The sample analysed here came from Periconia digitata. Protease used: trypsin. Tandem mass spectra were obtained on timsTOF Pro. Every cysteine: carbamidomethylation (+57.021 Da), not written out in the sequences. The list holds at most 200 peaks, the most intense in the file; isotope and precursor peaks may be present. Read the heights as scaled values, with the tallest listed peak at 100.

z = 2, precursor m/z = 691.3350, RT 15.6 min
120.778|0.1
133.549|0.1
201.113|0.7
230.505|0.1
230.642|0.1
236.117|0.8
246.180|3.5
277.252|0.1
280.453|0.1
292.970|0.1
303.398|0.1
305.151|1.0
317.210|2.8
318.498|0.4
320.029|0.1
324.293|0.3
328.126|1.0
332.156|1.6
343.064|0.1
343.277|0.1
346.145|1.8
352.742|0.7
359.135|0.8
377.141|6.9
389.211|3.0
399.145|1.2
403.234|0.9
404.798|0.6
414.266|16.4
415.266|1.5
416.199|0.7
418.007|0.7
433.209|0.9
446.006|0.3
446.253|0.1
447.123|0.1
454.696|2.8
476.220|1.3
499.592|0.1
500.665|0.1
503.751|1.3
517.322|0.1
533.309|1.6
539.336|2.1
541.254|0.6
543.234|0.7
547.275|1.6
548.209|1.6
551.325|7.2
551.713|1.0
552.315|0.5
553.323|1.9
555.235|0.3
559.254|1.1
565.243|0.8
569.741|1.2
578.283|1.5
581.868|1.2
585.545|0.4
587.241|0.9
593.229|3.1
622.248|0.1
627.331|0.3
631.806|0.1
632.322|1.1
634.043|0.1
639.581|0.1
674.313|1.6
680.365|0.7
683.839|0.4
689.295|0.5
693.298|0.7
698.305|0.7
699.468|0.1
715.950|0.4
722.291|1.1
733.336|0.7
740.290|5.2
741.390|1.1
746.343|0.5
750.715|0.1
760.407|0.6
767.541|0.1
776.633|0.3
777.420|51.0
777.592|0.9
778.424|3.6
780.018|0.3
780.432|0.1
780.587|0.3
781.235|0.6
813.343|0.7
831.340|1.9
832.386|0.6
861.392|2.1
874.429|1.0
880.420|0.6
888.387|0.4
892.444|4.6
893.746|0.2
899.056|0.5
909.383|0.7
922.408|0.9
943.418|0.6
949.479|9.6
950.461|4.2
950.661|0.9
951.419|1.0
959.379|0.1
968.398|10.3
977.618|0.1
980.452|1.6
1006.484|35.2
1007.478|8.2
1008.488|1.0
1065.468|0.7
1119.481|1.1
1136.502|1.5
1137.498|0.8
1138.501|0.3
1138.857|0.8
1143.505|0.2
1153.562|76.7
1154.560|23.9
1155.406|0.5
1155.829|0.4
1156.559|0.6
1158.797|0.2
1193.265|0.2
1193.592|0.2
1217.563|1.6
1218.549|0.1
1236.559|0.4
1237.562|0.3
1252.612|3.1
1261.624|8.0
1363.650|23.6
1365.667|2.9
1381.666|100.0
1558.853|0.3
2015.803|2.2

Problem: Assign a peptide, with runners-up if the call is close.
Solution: EVFGGDPEHPAVK, firm

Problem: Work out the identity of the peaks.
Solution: 246.180 y2, 317.210 y3, 377.141 int. FGGD, 389.211 y7++, 399.145 int. GDPE, 414.266 y4, 415.266 y4 isotope, 433.209 b4, 503.751 y10++, 551.325 y5, 587.241 b6-H2O, 680.365 y6, 760.407 y7-NH3, 777.420 y7, 778.424 y7 isotope, 813.343 b8-H2O, 831.340 b8, 874.429 y8-H2O, 892.444 y8, 949.479 y9, 968.398 b9, 1006.484 y10, 1065.468 b10, 1136.502 b11, 1137.498 b11 isotope, 1138.501 b11 2nd isotope, 1153.562 y11, 1154.560 y11 isotope, 1217.563 b12-H2O, 1252.612 y12, 1381.666 precursor

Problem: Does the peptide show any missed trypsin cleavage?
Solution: No, none.

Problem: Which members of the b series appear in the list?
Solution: b4, b8, b9, b10 and b11.

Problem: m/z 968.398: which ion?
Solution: Ion b9 is the peak at m/z 968.398: the first 9 residues (EVFGGDPEH), charge 1+.